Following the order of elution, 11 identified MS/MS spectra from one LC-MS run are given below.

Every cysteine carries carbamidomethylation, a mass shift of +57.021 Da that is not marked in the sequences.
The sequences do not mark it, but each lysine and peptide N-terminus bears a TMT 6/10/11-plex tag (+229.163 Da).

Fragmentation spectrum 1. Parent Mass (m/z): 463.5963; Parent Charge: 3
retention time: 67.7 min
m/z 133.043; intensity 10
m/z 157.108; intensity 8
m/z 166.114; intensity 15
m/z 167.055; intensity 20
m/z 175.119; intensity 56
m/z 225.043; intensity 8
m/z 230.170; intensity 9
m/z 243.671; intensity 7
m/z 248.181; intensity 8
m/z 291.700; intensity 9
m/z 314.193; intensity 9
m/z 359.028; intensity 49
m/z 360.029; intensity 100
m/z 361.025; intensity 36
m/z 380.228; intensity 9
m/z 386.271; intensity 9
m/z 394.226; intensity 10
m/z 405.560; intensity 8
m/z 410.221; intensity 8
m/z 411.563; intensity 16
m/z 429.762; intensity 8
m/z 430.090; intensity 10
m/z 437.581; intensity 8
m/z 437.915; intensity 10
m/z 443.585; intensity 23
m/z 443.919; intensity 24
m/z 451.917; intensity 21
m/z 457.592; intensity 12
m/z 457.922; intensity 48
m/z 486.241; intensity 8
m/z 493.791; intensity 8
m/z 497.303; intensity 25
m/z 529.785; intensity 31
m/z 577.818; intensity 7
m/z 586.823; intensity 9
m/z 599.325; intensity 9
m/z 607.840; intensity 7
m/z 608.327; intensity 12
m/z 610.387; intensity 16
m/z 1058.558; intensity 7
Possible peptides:
1) RQICVGDRR (high, 98%)
Assignments: imm. C(cam) at 133.04, y1-18 at 157.11, y2^2 at 166.11, y1 at 175.12, tag ion at 230.17, y2-17 at 314.19, b1 at 386.27, b4^2 at 394.23, parent-18^3 at 457.59, parent-17^3 at 457.92, y4-17 at 486.24, b2-17 at 497.30, b7^2 at 529.79, b8-17^2 at 599.33, b8^2 at 607.84, b3-17 at 610.39, b7 at 1058.56

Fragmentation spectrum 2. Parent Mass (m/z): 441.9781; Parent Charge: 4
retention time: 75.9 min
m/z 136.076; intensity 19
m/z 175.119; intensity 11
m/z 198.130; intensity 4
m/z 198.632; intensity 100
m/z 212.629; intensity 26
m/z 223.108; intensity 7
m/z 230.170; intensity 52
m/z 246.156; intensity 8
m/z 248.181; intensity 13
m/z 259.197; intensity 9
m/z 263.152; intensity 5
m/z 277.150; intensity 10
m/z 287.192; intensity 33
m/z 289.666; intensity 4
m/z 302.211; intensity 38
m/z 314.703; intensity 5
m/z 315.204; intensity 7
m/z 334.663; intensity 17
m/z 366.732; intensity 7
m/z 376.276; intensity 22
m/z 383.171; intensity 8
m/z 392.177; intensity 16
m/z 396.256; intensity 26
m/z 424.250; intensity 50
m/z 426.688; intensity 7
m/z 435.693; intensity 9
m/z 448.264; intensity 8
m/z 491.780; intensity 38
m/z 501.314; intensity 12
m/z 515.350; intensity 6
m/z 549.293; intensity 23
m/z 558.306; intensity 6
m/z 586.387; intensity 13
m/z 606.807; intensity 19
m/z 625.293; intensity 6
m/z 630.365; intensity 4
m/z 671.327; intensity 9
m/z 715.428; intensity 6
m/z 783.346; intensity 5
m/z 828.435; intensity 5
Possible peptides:
1) GHEDDSYEARK (high, 99%)
Assignments: imm. Y at 136.08, b2^2 at 212.63, tag ion at 230.17, a1 at 259.20, b3^2 at 277.15, b1 at 287.19, y3^2 at 302.21, b4^2 at 334.66, y4^2 at 366.73, y1 at 376.28, b5-18^2 at 383.17, b5^2 at 392.18, a2 at 396.26, b2 at 424.25, b6-18^2 at 426.69, b6^2 at 435.69, y5^2 at 448.26, y6^2 at 491.78, y2-17 at 515.35, y7^2 at 549.29, y3-17 at 586.39, y8^2 at 606.81, y9^2 at 671.33, y4-17 at 715.43, b5 at 783.35

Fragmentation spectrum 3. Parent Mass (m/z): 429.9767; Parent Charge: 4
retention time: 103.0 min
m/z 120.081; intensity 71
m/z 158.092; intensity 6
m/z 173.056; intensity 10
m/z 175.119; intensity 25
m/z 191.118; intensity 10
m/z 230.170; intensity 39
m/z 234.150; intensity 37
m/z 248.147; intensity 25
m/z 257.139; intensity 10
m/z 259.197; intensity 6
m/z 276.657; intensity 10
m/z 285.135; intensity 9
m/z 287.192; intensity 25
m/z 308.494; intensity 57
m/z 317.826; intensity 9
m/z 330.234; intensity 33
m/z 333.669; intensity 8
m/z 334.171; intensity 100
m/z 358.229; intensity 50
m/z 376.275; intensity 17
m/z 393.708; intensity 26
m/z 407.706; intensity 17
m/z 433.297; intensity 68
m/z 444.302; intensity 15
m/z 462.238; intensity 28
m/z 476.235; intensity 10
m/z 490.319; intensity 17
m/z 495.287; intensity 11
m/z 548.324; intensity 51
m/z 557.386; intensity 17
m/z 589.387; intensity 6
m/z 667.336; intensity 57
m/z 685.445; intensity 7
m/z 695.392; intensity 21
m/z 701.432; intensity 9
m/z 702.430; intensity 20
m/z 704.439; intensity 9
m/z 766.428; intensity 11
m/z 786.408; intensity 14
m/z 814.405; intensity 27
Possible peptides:
1) GAHGDFHAFDGK (high, 99%)
Assignments: imm. F at 120.08, internal-GD at 173.06, tag ion at 230.17, b3^2 at 248.15, internal-FH-28 at 257.14, a1 at 259.20, b4^2 at 276.66, internal-FH at 285.14, b1 at 287.19, b7^3 at 317.83, a2 at 330.23, b5^2 at 334.17, b2 at 358.23, y1 at 376.28, b6^2 at 407.71, y2 at 433.30, b7^2 at 476.24, b3 at 495.29, y3 at 548.32, b5 at 667.34, y4 at 695.39, y5 at 766.43, a6 at 786.41, b6 at 814.41

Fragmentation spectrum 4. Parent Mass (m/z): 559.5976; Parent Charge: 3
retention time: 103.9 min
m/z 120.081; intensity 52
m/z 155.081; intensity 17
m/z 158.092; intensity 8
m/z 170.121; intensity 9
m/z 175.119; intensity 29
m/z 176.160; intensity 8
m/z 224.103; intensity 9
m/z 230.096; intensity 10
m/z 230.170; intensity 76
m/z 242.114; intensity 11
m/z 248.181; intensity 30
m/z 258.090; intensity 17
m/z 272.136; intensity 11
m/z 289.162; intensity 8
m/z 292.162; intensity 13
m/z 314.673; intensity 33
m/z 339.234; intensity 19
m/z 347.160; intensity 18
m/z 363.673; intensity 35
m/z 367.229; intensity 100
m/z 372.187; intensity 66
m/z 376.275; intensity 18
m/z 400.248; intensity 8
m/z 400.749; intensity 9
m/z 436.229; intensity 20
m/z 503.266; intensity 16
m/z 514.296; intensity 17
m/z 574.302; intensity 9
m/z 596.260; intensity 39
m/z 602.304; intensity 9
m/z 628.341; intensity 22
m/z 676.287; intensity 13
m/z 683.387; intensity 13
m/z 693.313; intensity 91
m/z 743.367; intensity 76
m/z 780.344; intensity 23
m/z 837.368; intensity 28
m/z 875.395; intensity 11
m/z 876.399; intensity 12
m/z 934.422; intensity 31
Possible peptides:
1) HFNDPGSPCFNR (high, 99%)
Assignments: imm. F at 120.08, internal-PG at 155.08, y1-17 at 158.09, y1 at 175.12, internal-PGS-18 at 224.10, internal-PC-28 at 230.10, tag ion at 230.17, internal-PGS at 242.11, internal-PC at 258.09, y2-17 at 272.14, y2 at 289.16, b3^2 at 314.67, a1 at 339.23, y5^2 at 347.16, b4-17^2 at 363.67, b1 at 367.23, b4^2 at 372.19, y3 at 436.23, b2 at 514.30, y4 at 596.26, b3 at 628.34, y5-17 at 676.29, y5 at 693.31, b4 at 743.37, y6 at 780.34, y7 at 837.37, y8 at 934.42

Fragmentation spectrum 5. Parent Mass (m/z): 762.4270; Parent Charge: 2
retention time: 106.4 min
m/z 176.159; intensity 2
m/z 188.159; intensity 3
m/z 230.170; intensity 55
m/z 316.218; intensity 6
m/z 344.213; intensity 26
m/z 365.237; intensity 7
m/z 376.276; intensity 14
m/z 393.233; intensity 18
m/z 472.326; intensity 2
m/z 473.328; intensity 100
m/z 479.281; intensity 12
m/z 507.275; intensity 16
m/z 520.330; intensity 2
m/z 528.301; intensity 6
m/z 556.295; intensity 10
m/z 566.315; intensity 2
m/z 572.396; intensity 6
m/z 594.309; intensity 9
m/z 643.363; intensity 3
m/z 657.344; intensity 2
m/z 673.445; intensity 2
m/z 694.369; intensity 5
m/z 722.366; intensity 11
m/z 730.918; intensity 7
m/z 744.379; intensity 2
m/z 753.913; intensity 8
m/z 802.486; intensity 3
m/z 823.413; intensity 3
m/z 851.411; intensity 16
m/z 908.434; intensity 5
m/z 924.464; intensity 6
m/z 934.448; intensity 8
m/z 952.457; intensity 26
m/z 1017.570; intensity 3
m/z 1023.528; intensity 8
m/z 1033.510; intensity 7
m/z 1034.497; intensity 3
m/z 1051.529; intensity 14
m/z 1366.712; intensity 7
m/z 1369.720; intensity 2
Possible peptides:
1) NYSQETVPK (high, 99%)
Assignments: tag ion at 230.17, a1 at 316.22, b1 at 344.21, y1 at 376.28, y5-17^2 at 393.23, y2 at 473.33, a2 at 479.28, b2 at 507.28, a3 at 566.32, y3 at 572.40, b3 at 594.31, y4 at 673.45, a4 at 694.37, b4 at 722.37, parent-17^2 at 753.91, y5 at 802.49, a5 at 823.41, b5 at 851.41, a6 at 924.46, b6-18 at 934.45, b6 at 952.46, y7 at 1017.57, a7 at 1023.53, b7-18 at 1033.51, b7-17 at 1034.50, b7 at 1051.53

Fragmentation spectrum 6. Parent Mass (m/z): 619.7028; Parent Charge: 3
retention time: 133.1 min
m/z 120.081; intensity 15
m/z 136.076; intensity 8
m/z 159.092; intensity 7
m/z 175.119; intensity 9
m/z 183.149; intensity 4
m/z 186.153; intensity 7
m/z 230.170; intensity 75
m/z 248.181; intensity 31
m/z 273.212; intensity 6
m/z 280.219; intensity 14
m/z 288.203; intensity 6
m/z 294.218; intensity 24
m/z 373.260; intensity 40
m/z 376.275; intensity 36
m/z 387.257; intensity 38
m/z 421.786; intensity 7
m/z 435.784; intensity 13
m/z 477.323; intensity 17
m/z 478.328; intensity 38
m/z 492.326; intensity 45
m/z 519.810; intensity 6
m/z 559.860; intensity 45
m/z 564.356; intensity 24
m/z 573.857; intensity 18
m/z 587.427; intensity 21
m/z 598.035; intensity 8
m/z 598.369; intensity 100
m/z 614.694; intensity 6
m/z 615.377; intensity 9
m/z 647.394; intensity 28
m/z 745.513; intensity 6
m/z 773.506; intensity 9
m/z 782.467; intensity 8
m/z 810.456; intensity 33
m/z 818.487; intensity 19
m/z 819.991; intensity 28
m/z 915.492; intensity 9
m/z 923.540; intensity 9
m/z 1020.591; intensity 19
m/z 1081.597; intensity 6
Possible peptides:
1) KWPLYM[Oxidation]STK (high, 99%)
Assignments: imm. Y at 136.08, imm. W at 159.09, tag ion at 230.17, b1^2 at 294.22, y1 at 376.28, b2^2 at 387.26, b3^2 at 435.78, y2 at 477.32, b4^2 at 492.33, y3 at 564.36, b5^2 at 573.86, b1 at 587.43, parent-64^3 at 598.37, y4-64 at 647.39, a2 at 745.51, b2 at 773.51, y5-64 at 810.46, y6-64 at 923.54, y7-64 at 1020.59

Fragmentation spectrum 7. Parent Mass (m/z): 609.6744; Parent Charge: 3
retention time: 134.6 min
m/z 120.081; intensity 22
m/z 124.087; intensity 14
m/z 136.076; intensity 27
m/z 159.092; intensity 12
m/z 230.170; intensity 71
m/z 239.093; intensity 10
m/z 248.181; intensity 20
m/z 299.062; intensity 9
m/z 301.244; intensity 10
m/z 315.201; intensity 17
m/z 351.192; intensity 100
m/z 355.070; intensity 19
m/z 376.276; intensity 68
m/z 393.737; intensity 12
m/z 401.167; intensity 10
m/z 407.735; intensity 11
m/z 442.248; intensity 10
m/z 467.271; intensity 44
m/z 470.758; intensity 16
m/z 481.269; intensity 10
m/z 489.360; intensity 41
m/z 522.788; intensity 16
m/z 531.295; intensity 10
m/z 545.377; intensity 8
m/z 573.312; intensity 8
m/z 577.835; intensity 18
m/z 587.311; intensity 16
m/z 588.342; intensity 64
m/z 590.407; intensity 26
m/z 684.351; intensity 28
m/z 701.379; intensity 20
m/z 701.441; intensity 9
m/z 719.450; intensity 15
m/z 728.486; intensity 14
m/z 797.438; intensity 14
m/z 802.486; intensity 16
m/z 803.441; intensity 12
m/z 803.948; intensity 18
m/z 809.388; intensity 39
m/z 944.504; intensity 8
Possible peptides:
1) AREDIFM[Oxidation]ETLK (high, 99%)
Assignments: imm. F at 120.08, tag ion at 230.17, b4^2 at 351.19, y1 at 376.28, b5^2 at 407.74, b6^2 at 481.27, y2 at 489.36, parent-64^3 at 588.34, y3 at 590.41, b4-17 at 684.35, b4 at 701.38, y4-18 at 701.44, y4 at 719.45, b5-17 at 797.44, y5-64 at 802.49, b6-17 at 944.50

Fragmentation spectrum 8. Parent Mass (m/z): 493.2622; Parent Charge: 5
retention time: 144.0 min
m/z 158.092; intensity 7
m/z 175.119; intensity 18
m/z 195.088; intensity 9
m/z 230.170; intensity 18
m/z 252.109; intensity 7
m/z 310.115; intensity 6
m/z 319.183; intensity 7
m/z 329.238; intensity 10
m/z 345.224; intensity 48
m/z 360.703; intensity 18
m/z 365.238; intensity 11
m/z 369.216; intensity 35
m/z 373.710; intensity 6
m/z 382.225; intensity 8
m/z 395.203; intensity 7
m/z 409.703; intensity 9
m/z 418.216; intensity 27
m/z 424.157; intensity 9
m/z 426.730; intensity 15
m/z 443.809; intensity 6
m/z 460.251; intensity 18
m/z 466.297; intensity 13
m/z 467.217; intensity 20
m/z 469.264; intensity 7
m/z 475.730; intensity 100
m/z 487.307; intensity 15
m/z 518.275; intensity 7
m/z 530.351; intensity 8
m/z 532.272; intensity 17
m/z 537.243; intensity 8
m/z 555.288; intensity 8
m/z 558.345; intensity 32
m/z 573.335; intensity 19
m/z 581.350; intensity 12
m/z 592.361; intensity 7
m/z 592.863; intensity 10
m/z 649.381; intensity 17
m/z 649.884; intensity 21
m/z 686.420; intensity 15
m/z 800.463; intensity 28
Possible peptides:
1) VHNGM[Oxidation]DDLILDGHNILDGLR (fairly high, 90%)
Assignments: y1-17 at 158.09, y1 at 175.12, tag ion at 230.17, internal-DGH at 310.12, b4^2 at 319.18, b1 at 329.24, y3 at 345.22, internal-DGHN at 424.16, y4 at 460.25, b2 at 466.30, y8^2 at 469.26, y10^2 at 555.29, y5 at 573.34, y6 at 686.42, y7 at 800.46

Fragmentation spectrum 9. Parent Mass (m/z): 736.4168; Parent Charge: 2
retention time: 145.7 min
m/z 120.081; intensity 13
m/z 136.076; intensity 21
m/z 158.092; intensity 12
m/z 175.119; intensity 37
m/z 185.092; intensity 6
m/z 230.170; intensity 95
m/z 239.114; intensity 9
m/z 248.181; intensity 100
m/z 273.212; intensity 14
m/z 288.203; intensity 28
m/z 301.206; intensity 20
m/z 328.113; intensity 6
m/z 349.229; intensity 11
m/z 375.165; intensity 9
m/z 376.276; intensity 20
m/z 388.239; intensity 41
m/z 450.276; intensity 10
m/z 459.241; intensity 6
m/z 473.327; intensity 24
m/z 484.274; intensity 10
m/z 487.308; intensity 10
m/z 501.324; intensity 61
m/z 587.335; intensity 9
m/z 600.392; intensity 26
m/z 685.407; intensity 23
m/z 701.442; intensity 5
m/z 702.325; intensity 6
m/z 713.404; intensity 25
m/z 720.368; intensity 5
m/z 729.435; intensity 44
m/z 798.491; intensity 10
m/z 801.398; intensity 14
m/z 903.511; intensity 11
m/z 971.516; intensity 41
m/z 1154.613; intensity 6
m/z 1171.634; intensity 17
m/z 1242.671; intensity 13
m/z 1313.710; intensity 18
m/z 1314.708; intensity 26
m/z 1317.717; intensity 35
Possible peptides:
1) ASLPSIQEELR (high, 99%)
Assignments: y1-17 at 158.09, y1 at 175.12, tag ion at 230.17, a1 at 273.21, y2 at 288.20, b1 at 301.21, b2 at 388.24, a3 at 473.33, b3 at 501.32, b5 at 685.41, b6 at 798.49, y8 at 971.52, y10-17 at 1154.61, y10 at 1171.63

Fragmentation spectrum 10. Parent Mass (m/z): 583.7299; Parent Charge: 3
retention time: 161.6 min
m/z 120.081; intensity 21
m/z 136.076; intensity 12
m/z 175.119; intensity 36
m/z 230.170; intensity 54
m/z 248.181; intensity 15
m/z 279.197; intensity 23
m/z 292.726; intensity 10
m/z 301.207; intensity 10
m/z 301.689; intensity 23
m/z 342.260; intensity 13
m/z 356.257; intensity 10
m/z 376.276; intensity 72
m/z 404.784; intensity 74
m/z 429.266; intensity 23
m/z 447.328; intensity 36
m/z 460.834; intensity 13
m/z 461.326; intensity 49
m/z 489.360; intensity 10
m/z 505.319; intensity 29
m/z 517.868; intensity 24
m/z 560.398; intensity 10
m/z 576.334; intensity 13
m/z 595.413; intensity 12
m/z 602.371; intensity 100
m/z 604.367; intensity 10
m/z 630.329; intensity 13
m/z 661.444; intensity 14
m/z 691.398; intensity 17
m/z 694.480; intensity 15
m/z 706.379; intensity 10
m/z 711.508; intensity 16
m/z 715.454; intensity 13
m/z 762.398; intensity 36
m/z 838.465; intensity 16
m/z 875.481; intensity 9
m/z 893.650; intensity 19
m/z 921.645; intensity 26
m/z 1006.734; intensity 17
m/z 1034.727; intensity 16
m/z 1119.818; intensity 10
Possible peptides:
1) RLLVPILLPEK (high, 99%)
Assignments: tag ion at 230.17, y3^2 at 301.69, b4^2 at 356.26, y1 at 376.28, b5^2 at 404.78, b6^2 at 461.33, y2 at 505.32, b7^2 at 517.87, b3-17 at 595.41, y3 at 602.37, b4-17 at 694.48, b4 at 711.51, y4 at 715.45, a6 at 893.65, b6 at 921.65, a7 at 1006.73, b7 at 1034.73

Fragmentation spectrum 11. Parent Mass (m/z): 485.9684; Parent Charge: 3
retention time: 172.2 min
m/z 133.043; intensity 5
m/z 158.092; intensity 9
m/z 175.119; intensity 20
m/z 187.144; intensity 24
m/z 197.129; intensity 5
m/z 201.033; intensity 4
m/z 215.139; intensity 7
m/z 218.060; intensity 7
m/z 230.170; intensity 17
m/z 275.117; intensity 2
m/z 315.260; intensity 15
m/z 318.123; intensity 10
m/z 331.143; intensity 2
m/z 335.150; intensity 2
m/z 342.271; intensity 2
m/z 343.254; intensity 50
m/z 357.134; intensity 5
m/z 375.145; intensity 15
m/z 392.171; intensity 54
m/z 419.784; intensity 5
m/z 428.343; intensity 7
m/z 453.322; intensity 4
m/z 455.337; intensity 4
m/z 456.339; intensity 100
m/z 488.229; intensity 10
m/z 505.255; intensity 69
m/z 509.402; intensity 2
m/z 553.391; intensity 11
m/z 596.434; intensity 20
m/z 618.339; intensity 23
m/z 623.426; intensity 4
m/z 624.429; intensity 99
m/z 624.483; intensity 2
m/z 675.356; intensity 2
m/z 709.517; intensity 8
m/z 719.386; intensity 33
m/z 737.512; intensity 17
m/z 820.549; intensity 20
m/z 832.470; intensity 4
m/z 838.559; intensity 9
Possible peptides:
1) LLPAITILGCR (high, 99%)
Assignments: imm. C(cam) at 133.04, y1-17 at 158.09, y1 at 175.12, internal-IT-28 at 187.14, internal-IT-18 at 197.13, internal-IT at 215.14, internal-GC at 218.06, tag ion at 230.17, a1 at 315.26, y2-17 at 318.12, internal-LGC at 331.14, y2 at 335.15, b1 at 343.25, y3-17 at 375.15, y3 at 392.17, a2 at 428.34, b2 at 456.34, y4-17 at 488.23, y4 at 505.26, b3 at 553.39, a4 at 596.43, y5 at 618.34, b4 at 624.43, a5 at 709.52, y6 at 719.39, b5 at 737.51, b6-18 at 820.55, y7 at 832.47, b6 at 838.56

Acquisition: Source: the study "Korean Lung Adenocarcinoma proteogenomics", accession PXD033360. Sampled organism(s): Homo sapiens. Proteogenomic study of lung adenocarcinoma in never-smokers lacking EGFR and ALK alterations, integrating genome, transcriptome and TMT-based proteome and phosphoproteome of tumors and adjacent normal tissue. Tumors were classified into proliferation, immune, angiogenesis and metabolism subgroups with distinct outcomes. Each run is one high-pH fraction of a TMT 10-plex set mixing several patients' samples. The sample: material: lung tissue; clinical group: never-smoker lung adenocarcinoma without EGFR or ALK alteration; extract: tryptic peptides, high-pH reversed-phase fraction, global proteome; fraction: 11. Enzyme used for proteolysis: trypsin. The measurements used Q Exactive as the mass spectrometer and HCD for fragmentation.